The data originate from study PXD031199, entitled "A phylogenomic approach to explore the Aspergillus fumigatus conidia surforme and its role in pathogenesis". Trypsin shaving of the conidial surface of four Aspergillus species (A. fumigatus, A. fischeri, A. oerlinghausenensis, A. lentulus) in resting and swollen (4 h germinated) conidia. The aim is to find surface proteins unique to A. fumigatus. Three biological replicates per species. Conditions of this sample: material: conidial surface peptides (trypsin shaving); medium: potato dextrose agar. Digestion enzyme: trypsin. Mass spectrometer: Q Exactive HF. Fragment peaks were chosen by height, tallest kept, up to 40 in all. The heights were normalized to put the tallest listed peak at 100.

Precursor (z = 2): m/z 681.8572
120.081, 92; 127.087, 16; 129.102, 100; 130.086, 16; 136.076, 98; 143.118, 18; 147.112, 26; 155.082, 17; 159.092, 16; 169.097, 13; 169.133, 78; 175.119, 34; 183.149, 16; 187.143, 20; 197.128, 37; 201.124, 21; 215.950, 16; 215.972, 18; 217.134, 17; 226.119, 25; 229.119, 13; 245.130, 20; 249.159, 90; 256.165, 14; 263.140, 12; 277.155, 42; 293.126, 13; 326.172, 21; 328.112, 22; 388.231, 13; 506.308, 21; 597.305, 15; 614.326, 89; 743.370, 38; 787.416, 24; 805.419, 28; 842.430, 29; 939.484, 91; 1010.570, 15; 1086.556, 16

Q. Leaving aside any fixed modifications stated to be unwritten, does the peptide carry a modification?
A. None.

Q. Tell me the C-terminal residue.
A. The residue is arginine (R).

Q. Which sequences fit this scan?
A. IYFPVEPEAAAR (confidence 99%)

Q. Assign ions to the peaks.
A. F immonium at 120.081; Y immonium at 136.076; internal PV-28 at 169.133; y1 at 175.119; internal PV at 197.128; internal VE-28 at 201.124; internal FP-28 at 217.134; internal VE at 229.119; internal FP at 245.130; a2 at 249.159; b2 at 277.155; internal PVE at 326.172; y4 at 388.231; y6-17 at 597.305; y6 at 614.326; y7 at 743.370; y8 at 842.430; y9 at 939.484; y10 at 1086.556

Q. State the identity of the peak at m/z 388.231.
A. The signal at m/z 388.231 is annotated y4: the last 4 residues (AAAR), charge 1+.